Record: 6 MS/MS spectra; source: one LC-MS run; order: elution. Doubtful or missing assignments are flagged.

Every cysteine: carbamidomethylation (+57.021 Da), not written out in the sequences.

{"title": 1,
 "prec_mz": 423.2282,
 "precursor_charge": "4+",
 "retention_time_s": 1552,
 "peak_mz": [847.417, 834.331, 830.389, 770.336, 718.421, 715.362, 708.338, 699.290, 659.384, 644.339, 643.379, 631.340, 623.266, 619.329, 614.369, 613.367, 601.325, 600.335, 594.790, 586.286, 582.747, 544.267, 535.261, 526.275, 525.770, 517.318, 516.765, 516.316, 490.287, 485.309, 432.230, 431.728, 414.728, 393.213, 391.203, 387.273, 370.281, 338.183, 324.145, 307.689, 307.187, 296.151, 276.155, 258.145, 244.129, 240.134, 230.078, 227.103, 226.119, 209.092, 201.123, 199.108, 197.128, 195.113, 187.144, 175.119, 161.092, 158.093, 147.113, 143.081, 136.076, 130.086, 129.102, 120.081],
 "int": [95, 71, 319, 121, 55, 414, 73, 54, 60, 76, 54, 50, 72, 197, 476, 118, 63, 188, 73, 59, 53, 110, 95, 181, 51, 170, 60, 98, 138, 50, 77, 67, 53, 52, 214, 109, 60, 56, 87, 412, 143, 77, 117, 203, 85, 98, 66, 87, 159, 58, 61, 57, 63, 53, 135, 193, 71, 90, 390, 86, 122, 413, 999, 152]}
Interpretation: unassigned
Precursor neutral mass: 1688.884 Da

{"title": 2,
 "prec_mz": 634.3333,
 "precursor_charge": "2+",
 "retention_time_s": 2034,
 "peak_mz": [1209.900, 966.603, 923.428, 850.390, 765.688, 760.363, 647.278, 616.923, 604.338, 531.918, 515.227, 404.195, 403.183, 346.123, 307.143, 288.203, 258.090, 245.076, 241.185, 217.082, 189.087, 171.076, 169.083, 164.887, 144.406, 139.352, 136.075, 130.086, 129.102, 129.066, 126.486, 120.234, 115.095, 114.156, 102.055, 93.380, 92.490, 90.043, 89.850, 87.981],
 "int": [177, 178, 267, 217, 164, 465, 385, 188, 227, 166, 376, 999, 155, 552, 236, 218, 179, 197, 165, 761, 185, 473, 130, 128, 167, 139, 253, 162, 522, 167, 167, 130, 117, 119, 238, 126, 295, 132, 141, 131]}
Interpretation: unidentified
Precursor neutral mass: 1266.652 Da

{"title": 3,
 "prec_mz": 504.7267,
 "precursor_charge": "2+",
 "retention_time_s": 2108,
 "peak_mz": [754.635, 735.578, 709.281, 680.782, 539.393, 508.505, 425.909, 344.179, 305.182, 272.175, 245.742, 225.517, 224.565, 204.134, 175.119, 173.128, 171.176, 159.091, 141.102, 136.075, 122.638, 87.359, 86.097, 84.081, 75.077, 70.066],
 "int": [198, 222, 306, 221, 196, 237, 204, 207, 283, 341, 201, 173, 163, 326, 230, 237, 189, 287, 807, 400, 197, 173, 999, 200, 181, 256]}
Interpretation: LWDCETGK
Match confidence: 0.50
Precursor neutral mass: 1007.439 Da
Peak identities:
- 204.134: y2
- 305.182: y3
- 709.281: y6
- 272.175: a2
- 84.081: Imm-K-NH3
- 86.097: Imm-L/I
- 159.091: Imm-W

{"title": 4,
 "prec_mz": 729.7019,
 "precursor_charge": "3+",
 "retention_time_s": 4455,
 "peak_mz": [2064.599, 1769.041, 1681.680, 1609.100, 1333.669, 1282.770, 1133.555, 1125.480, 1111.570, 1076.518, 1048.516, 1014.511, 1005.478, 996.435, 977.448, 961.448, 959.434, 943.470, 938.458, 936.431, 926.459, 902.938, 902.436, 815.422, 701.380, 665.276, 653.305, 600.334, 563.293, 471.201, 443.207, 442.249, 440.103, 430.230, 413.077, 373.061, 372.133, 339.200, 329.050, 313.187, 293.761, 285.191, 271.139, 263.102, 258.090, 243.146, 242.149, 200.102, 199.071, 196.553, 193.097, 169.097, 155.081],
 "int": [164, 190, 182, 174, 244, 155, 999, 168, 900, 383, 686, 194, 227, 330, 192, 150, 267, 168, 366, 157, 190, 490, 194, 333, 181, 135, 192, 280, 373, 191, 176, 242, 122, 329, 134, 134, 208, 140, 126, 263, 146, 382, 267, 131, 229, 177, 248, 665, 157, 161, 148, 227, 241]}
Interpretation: unknown
Precursor neutral mass: 2186.084 Da

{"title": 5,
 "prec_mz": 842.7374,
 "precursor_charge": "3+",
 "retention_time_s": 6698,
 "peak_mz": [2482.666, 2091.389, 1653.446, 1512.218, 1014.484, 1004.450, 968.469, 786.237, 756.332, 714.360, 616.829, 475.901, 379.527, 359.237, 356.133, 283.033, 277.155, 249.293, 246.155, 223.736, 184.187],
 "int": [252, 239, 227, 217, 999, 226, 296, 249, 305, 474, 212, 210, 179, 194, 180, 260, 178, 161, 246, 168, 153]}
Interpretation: no peptide assigned
Precursor neutral mass: 2525.190 Da

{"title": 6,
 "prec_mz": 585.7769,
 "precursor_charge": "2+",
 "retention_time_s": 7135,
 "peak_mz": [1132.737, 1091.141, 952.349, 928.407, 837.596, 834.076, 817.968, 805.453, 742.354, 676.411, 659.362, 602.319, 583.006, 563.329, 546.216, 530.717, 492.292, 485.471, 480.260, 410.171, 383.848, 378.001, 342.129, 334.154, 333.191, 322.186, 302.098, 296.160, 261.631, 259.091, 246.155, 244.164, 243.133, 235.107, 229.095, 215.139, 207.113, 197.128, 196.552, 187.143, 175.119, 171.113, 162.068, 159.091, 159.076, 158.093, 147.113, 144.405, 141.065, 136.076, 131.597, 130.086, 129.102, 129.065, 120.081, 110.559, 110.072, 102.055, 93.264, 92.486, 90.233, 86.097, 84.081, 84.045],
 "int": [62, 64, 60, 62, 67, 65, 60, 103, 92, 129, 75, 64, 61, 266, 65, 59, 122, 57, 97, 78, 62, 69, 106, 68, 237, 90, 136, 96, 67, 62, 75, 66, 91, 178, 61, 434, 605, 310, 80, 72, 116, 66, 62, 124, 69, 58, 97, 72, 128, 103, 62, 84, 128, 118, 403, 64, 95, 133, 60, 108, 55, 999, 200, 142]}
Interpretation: EIADDFFWK
Match confidence: 0.75
Precursor neutral mass: 1169.539 Da
Peak identities:
- 147.113: y1
- 333.191: y2
- 480.260: y3
- 742.354: y5
- 243.133: b2
- 129.102: y1-H2O
- 130.086: y1-NH3
- 296.160: b3-H2O
- 102.055: a1
- 215.139: a2
- 302.098: internal ADD
- 410.171: internal DFF
- 84.045: Imm-E-H2O
- 84.081: Imm-K-NH3
- 86.097: Imm-L/I
- 120.081: Imm-F
- 159.091: Imm-W

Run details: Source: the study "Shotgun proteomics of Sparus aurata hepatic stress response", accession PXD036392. Sample species: Sparus aurata. The proteins were cleaved with trypsin. Mass spectrometer used: Q Exactive.